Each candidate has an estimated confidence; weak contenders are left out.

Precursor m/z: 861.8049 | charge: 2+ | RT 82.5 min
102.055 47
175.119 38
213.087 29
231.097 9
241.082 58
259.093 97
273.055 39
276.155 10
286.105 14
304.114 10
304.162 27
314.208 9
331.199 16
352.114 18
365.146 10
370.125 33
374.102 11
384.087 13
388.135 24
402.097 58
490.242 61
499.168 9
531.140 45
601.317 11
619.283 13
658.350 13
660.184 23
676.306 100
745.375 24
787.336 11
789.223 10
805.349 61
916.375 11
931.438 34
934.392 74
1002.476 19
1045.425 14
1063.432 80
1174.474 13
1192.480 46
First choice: C[Pyro-carbamidomethyl]EEEEEEEGEWER
How sure: 0.75
Ion assignments:
mz,ion
175.12,y1
304.16,y2
490.24,y3
619.28,y4
676.31,y5
805.35,y6
934.39,y7
1063.43,y8
1192.48,y9
273.06,b2
402.10,b3
531.14,b4
660.18,b5
789.22,b6
787.34,y6-H2O
916.38,y7-H2O
1045.43,y8-H2O
1174.47,y9-H2O
384.09,b3-H2O
374.10,a3
231.10,int EE-CO
241.08,int EE-H2O
259.09,int EE
370.13,int EEE-H2O
388.14,int EEE
102.06,imm. E

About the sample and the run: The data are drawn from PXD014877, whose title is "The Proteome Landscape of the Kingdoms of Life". Conditions of this sample: organism: Gallus gallus; fraction: high-pH fraction 7. Protease used: trypsin. The mass spectrometer used was Q Exactive, with HCD as the fragmentation method.